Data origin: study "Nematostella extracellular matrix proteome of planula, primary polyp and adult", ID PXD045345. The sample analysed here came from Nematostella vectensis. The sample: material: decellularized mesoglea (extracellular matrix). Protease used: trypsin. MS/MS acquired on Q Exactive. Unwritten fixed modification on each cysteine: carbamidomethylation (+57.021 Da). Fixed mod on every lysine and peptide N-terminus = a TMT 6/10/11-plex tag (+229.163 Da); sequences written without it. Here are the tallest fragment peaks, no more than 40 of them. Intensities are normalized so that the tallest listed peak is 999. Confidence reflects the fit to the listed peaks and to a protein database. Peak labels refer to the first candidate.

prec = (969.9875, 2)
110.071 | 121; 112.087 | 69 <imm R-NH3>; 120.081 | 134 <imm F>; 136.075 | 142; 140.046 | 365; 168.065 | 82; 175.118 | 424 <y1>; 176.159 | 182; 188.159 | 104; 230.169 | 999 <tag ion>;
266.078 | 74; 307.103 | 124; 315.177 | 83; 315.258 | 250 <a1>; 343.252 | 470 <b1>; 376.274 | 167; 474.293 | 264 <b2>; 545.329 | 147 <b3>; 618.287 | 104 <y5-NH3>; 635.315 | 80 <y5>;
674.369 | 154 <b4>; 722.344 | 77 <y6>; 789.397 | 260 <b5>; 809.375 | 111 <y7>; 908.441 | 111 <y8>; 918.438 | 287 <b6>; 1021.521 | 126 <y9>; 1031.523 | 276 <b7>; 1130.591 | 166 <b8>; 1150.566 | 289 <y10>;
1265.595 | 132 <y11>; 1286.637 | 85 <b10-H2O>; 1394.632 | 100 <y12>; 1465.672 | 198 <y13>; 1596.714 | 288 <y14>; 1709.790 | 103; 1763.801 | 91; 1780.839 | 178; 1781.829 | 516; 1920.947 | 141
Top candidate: LMAEDELVSSPFSER
P(correct): 99%
Mods: only the fixed ones | Elemental formula: C81[13C]4H136N19[15N]O29S | Monoisotopic mass: 1937.9607 Da | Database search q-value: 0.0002 | Protein match: Mannosylglycerate hydrolase MGH1-like glycoside hydrolase domain-containing protein (NEMVEDRAFT_v1g208515, A7S8Q7) | Location: 342-356 | Taxon: Nematostella vectensis | Measured neutral mass: 1937.960 Da | Order not shown by the fragments: P11-E14